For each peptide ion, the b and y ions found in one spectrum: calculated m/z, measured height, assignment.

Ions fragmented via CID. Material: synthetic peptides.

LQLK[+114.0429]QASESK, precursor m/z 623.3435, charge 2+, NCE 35
234.1448 <19> <y2>; 242.1499 <38> <b2>; 355.2340 <12> <b3>; 363.1874 <6> <y3>; 442.2534 <2> <b7++>; 446.2302 <2> <y7++>; 450.2195 <31> <y4>; 502.7722 <53> <y8++>;
521.2566 <22> <y5>; 550.2908 <1> <b9++>; 566.8015 <88> <y9++>; 597.3719 <28> <b4>; 649.3151 <42> <y6>; 725.4304 <10> <b5>; 796.4676 <22> <b6>; 883.4996 <9> <b7>;
891.4531 <56> <y7>; 1004.5371 <100> <y8>; 1012.5422 <25> <b8>; 1099.5742 <9> <b9>

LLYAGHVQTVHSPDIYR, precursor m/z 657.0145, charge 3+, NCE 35
227.1754 <4> <b2>; 390.2387 <4> <b3>; 444.2221 <9> <y7++>; 451.2664 <11> <y3>; 461.2758 <2> <b4>; 492.2691 <1> <b9++>; 493.7563 <2> <y8++>; 518.2973 <2> <b5>;
541.8033 <1> <b10++>; 544.2802 <3> <y9++>; 566.2933 <1> <y4>; 608.3094 <4> <y10++>; 610.3328 <14> <b11++>; 663.3461 <11> <y5>; 726.3731 <11> <y12++>; 750.3781 <17> <y6>;
754.8839 <38> <y13++>; 759.8886 <9> <b14++>; 790.4024 <33> <y14++>; 871.9341 <100> <y15++>; 882.4832 <1> <b8>; 887.4370 <11> <y7>; 897.9623 <2> <b16++>; 928.4761 <5> <y16++>;
983.5309 <2> <b9>; 1082.5994 <5> <b10>; 1087.5531 <2> <y9>; 1215.6117 <1> <y10>

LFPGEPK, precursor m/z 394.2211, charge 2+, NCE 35
244.1656 <1> <y2>; 261.1598 <55> <b2>; 264.1448 <24> <y5++>; 527.2824 <100> <y5>

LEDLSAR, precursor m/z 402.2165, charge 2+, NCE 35
243.1339 <46> <b2>; 246.1561 <2> <y2>; 333.1881 <12> <y3>; 358.1609 <10> <b3>; 446.2722 <9> <y4>; 471.2449 <5> <b4>; 561.2991 <100> <y5>; 690.3417 <9> <y6>

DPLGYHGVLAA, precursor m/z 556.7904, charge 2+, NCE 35
161.0921 <1> <y2>; 274.1761 <6> <y3>; 326.1711 <3> <b3>; 383.1925 <2> <b4>; 420.2060 <1> <b8++>; 450.7505 <3> <y9++>; 476.7480 <13> <b9++>; 512.2665 <100> <b10++>;
567.3250 <2> <y6>; 683.3148 <1> <b6>; 730.3882 <2> <y7>; 787.4097 <9> <y8>; 839.4046 <21> <b8>; 900.4938 <1> <y9>; 952.4887 <19> <b9>; 1023.5258 <2> <b10>

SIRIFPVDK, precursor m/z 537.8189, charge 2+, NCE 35
201.1234 <2> <b2>; 235.6579 <1> <b4++>; 262.1397 <41> <y2>; 357.2245 <18> <b3>; 361.2082 <4> <y3>; 407.2527 <3> <b7++>; 437.7609 <3> <y7++>; 458.2609 <43> <y4>;
464.7662 <2> <b8++>; 470.3085 <6> <b4>; 494.3029 <1> <y8++>; 605.3293 <7> <y5>; 617.3770 <78> <b5>; 714.4297 <4> <b6>; 718.4134 <9> <y6>; 813.4981 <100> <b7>;
874.5145 <3> <y7>; 928.5251 <86> <b8>

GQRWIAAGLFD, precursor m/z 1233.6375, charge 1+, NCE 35
528.2678 <4> <b4>; 641.3518 <5> <b5>; 712.3889 <9> <b6>; 783.4260 <9> <b7>; 840.4475 <8> <b8>; 892.4564 <3> <y8>; 953.5316 <20> <b9>; 1048.5575 <22> <y9>;
1100.6000 <100> <b10>; 1176.6160 <3> <y10>

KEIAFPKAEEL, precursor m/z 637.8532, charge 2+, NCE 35
258.1448 <11> <b2>; 261.1445 <4> <y2>; 343.6896 <1> <y6++>; 371.2289 <12> <b3>; 390.1871 <2> <y3>; 442.2660 <19> <b4>; 443.2633 <6> <b8++>; 461.2242 <3> <y4>;
507.7846 <6> <b9++>; 509.2844 <1> <y9++>; 572.3058 <46> <b10++>; 573.8057 <4> <y10++>; 589.3192 <82> <y5>; 686.3719 <100> <y6>; 814.4822 <10> <b7>; 833.4404 <34> <y7>;
885.5193 <6> <b8>; 904.4775 <32> <y8>; 1014.5618 <14> <b9>; 1017.5615 <35> <y9>; 1143.6045 <2> <b10>; 1146.6041 <30> <y10>

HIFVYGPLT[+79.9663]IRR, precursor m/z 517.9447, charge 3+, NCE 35
166.1137 <4> <y2++>; 175.1190 <7> <y1>; 199.6130 <2> <b3++>; 222.6557 <95> <y3++>; 251.1503 <85> <b2>; 313.1627 <2> <y4++>; 330.6788 <3> <b5++>; 331.2201 <3> <y2>;
359.1896 <4> <b6++>; 398.2187 <24> <b3>; 407.7159 <9> <b7++>; 418.2311 <9> <y6++>; 444.3041 <4> <y3>; 446.7419 <16> <y7++>; 497.2871 <14> <b4>; 528.2735 <29> <y8++>;
577.8077 <7> <y9++>; 611.3070 <2> <b10++>; 625.3181 <8> <y4>; 651.3419 <100> <y10++>; 660.3504 <11> <b5>; 689.3576 <10> <b11++>; 707.8840 <36> <y11++>; 717.3719 <14> <b6>;
738.4022 <2> <y5>; 835.4550 <3> <y6>; 927.5087 <1> <b8>

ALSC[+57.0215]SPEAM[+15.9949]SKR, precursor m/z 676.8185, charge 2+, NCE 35
272.1605 <6> <b3>; 390.2459 <10> <y3>; 417.7105 <6> <y7++>; 461.2266 <6> <y8++>; 519.2231 <6> <b5>; 537.2814 <6> <y4>; 541.2419 <29> <y9++>; 584.7579 <100> <y10++>;
608.3185 <16> <y5>; 641.2999 <10> <y11++>; 745.3185 <3> <b7>; 816.3557 <6> <b8>; 834.4138 <81> <y7>; 921.4459 <35> <y8>; 1081.4764 <10> <y9>; 1168.5085 <16> <y10>;
1178.5181 <3> <b11>

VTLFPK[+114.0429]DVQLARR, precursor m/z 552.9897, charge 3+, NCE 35
201.1234 <8> <b2>; 314.2074 <2> <b3>; 371.7378 <12> <y6++>; 400.7369 <1> <b6++>; 461.2758 <8> <b4>; 515.3412 <13> <y4>; 598.8466 <55> <y9++>; 643.3998 <1> <y5>;
672.3807 <70> <y10++>; 728.9228 <100> <y11++>; 742.4683 <1> <y6>; 779.4467 <36> <y12++>; 915.4935 <2> <b7>

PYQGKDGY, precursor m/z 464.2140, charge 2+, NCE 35
182.0812 <9> <y1>; 239.1026 <6> <y2>; 261.1234 <12> <b2>; 270.1266 <2> <y5++>; 287.6528 <2> <b5++>; 334.1559 <13> <y6++>; 345.1663 <5> <b6++>; 354.1296 <1> <y3>;
373.6770 <16> <b7++>; 389.1819 <10> <b3>; 415.6876 <5> <y7++>; 446.2034 <100> <b4>; 482.2245 <35> <y4>; 539.2460 <8> <y5>; 574.2984 <7> <b5>; 667.3046 <26> <y6>;
689.3253 <9> <b6>; 746.3468 <10> <b7>; 830.3679 <2> <y7>